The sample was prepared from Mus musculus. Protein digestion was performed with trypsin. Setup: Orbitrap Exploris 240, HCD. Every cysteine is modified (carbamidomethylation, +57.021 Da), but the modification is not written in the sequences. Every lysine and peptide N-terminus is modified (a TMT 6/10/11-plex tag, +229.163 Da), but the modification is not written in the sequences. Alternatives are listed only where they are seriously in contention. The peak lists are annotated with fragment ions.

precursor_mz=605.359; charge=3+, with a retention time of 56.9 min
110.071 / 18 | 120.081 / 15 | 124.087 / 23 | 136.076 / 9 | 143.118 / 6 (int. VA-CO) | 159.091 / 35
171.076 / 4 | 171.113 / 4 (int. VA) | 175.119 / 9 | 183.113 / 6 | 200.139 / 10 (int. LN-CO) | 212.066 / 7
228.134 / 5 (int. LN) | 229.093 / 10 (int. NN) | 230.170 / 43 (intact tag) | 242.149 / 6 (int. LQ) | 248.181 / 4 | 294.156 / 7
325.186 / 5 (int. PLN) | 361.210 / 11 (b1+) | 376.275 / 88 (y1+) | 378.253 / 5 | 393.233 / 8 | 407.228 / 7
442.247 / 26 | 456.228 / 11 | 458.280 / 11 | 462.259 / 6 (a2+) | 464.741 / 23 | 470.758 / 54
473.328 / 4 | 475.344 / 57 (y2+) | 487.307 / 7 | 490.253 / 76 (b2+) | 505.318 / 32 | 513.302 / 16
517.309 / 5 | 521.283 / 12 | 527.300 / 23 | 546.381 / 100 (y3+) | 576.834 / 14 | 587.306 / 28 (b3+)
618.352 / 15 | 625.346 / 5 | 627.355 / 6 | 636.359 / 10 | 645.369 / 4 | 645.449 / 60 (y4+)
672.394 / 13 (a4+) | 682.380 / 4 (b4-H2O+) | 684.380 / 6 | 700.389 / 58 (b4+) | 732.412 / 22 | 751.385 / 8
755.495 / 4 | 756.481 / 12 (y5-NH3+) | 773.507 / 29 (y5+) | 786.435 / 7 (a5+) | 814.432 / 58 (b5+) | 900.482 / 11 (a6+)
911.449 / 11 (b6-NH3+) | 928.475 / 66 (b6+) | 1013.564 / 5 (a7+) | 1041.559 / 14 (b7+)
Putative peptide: MEPLNNLQVAVK 0.99
Modifications: only the fixed ones
Matched intensity: 63%
Backbone bonds with an ion: 11 of 11
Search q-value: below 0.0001
Precursor neutral mass: 1813.055 Da